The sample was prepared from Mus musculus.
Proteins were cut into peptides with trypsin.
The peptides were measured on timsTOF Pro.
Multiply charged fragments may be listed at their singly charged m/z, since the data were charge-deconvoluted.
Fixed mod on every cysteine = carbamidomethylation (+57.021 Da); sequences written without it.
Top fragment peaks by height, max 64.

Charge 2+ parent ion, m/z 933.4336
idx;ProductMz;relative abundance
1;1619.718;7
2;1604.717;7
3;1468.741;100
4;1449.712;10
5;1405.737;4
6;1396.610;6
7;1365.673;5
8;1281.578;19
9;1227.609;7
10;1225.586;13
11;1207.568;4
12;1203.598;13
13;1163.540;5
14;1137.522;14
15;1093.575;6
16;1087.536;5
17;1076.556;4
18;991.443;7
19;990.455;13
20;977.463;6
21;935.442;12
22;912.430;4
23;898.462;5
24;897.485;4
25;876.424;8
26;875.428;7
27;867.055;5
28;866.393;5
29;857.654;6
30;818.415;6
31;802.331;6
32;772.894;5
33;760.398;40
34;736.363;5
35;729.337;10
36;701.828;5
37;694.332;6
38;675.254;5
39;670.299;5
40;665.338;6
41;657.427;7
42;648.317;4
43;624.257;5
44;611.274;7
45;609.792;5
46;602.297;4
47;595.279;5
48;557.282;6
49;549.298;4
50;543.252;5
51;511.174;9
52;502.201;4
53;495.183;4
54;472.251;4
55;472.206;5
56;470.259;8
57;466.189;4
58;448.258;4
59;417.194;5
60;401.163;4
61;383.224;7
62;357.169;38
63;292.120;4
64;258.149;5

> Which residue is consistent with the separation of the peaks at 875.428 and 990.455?
The spacing of 115.027 matches aspartate (D), whose residue mass is 115.027.

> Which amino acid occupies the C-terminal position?
Lysine, symbol K.

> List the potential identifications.
LDQLDGSFDDPNTMVAK - 99%

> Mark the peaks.
ion	m/z
y4	448.26
b4	470.26
DQLD internal	472.21
y5	549.30
b7	729.34
y7	760.40
y8	875.43
b8	876.42
y9	990.46
b9	991.44
y10	1137.52
y12	1281.58
y13	1396.61
y15-18	1619.72

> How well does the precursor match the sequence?
Theoretical m/z = 933.4329, thus error = +0.7 ppm.

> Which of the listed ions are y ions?
y4, y5, y7, y8, y9, y10, y12 and y13.

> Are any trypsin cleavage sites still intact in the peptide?
No site was missed.